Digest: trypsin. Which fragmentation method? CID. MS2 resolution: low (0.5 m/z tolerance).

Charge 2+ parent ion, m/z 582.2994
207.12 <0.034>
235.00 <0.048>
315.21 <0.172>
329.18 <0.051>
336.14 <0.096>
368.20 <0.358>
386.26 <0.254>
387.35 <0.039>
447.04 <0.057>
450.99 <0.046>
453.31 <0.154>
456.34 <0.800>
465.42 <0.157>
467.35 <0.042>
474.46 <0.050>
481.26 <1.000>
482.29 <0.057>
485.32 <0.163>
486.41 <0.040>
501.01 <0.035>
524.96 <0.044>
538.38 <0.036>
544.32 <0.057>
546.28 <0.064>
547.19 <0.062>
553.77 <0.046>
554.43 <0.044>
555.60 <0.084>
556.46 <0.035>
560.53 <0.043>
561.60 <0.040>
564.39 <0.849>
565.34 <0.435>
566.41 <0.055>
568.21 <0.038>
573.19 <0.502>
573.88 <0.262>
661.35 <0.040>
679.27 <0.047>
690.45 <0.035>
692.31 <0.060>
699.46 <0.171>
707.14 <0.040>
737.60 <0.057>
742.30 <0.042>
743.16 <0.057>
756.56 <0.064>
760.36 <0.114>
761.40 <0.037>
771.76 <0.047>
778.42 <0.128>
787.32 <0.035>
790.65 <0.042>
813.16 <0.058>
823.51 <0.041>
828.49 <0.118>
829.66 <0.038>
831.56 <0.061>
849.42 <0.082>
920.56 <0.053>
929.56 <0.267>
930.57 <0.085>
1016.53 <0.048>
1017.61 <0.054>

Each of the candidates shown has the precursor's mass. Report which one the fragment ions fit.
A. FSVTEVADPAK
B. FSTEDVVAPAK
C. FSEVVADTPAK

B

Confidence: firm, 98%
Fragment annotation: y3+ (315.21); y4+ (386.26); y5+ (485.32); y7+ (699.46); y8+ (828.49); y9+ (929.56); y10+ (1016.53); b3+ (336.14); b6+ (679.27); b7+ (778.42); b8+ (849.42); b10+ (1017.61); y4-H2O+ (368.20); y5-H2O+ (467.35); y9-H2O++ (456.34); b6-H2O+ (661.35); b7-H2O+ (760.36); a2+ (207.12); y9++ or b4+ (465.42); prec-H2O++ (573.19); y4+ 13C (387.35); y5+ 13C (486.41); b7-H2O+ 13C (761.40); y8+ 13C (829.66); y9+ 13C (930.57)